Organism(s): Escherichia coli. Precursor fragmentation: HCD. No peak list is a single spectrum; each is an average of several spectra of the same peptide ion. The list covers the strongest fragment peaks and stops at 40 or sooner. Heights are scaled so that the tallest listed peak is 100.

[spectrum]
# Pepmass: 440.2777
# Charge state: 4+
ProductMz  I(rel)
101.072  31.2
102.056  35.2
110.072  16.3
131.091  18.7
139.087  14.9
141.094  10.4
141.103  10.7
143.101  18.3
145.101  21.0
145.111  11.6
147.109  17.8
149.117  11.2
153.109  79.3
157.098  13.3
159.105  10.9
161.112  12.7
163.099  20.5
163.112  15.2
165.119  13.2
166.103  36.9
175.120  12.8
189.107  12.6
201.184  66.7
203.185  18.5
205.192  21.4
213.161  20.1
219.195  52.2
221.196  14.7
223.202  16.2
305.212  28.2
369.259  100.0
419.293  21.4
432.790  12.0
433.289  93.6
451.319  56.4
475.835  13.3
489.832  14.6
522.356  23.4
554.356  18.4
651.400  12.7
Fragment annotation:
- 451.319: y1
- 522.356: y2
- 651.400: y3
- 369.259: b1^2+
- 433.289: b2^2+
- 489.832: b3^2+
- 554.356: b4^2+
- 101.072: Imm-Q
- 102.056: Imm-E
- 305.212: tag ion
ID: [iTRAQ8plex]-K[iTRAQ8plex]QLEEAK[iTRAQ8plex] (99%)
Formula: C57[13C]21H136N19[15N]3O22
Explained intensity: 39%
Bond coverage: 6 of 6
Stretches of unproven order: none